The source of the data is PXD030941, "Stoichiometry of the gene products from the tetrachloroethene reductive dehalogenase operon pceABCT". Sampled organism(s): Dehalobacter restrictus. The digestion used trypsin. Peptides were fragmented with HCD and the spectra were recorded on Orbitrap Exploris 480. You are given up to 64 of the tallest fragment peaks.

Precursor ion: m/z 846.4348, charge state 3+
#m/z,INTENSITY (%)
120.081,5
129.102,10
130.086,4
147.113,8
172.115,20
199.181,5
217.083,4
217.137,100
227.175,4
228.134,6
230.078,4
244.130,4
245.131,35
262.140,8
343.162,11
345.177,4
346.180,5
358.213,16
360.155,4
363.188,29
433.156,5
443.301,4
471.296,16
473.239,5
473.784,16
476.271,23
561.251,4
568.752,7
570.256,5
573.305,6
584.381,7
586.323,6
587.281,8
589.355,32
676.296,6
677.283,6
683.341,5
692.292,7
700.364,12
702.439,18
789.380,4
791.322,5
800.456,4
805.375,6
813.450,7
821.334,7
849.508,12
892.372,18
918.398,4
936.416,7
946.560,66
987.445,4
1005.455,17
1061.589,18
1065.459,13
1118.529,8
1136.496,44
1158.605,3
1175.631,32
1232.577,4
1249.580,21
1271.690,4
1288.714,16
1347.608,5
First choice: MITDTDKMEAILNDPFILITDK 99%
PTMs: none
Calculated monoisotopic mass: 2536.2805 Da
Error: +0.8 ppm
Matched intensity: 79%
Backbone bonds with an ion: 18 of 21
Protein's organism: Dehalobacter restrictus
Observed mass: 2536.283 Da
Specificity: one end was not made by the enzyme
Order not shown by the fragments: M1-I2, D4-D6
Ion assignments: 120.081 (F immonium) | 129.102 (y1-H2O+) | 130.086 (y1-NH3+) | 147.113 (y1+) | 199.181 (internal IL-CO) | 217.083 (internal TD) | 217.137 (a2+) | 227.175 (internal IL) | 228.134 (internal LN) | 230.078 (internal ND) | 244.130 (y2-H2O+) | 245.131 (b2+) | 262.140 (y2+) | 343.162 (internal LND) | 345.177 (y3-H2O+) | 346.180 (b3+) | 358.213 (internal PFI) | 360.155 (internal DPF) | 363.188 (y3+) | 433.156 (internal TDTD) | 471.296 (internal PFIL) | 473.239 (internal DPFI) | 473.784 (y8++) | 476.271 (y4+) | 568.752 (b10++) | 584.381 (internal PFILI) | 589.355 (y5+) | 677.283 (b6+) | 702.439 (y6+) | 805.375 (b7+) | 849.508 (y7+) | 918.398 (b8-H2O+) | 936.416 (b8+) | 946.560 (y8+) | 1061.589 (y9+) | 1065.459 (b9+) | 1136.496 (b10+) | 1158.605 (y10-NH3+) | 1175.631 (y10+) | 1249.580 (b11+) | 1271.690 (y11-NH3+) | 1288.714 (y11+)